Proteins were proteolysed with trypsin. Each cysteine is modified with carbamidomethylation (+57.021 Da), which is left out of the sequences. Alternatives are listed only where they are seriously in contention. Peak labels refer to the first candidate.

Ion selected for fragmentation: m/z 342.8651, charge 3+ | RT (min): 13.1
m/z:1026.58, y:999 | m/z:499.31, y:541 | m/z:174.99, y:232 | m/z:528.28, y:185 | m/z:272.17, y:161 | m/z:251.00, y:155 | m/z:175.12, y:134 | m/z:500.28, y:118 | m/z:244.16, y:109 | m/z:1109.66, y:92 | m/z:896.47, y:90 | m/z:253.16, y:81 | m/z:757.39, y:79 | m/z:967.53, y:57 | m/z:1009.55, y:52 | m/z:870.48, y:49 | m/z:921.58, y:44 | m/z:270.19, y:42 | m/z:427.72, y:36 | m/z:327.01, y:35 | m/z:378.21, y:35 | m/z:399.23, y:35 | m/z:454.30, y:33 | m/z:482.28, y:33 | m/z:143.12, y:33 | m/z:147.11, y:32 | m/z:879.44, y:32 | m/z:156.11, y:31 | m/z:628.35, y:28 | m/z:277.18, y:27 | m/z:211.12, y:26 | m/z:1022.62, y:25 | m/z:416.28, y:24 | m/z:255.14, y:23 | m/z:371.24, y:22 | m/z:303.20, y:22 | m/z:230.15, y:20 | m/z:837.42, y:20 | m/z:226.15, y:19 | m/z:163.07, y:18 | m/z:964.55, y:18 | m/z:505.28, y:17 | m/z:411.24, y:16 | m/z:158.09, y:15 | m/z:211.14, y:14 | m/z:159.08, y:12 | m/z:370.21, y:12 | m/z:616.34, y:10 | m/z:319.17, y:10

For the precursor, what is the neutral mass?
1025.573 Da, obtained as 3 × (m/z − 1.00728).

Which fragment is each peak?
| m/z | ion |
|---|---|
| 1026.58 | precursor |
| 499.31 | y4 |
| 528.28 | b4 |
| 272.17 | y2 |
| 175.12 | y1 |
| 500.28 | a4 |
| 896.47 | y7-17 |
| 253.16 | b2-17 |
| 757.39 | y6 |
| 270.19 | b2 |
| 378.21 | b6(2+) |
| 399.23 | b3 |
| 482.28 | y4-17 |
| 628.35 | y5 |
| 255.14 | y2-17 |
| 371.24 | a3 |
| 411.24 | y3-17 |
| 158.09 | y1-17 |

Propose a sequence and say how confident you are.
  LREEARPR | 0.99

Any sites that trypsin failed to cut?
Yes, 1: after R2.

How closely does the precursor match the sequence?
Error +0.4 ppm vs. calculated m/z 342.8650.

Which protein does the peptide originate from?
LEM domain-containing protein 2 (LEMD2, Q8NC56), residues 50 to 57.

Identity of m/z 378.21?
m/z 378.21 represents b6(2+), namely the first 6 residues (LREEAR), charge 2+.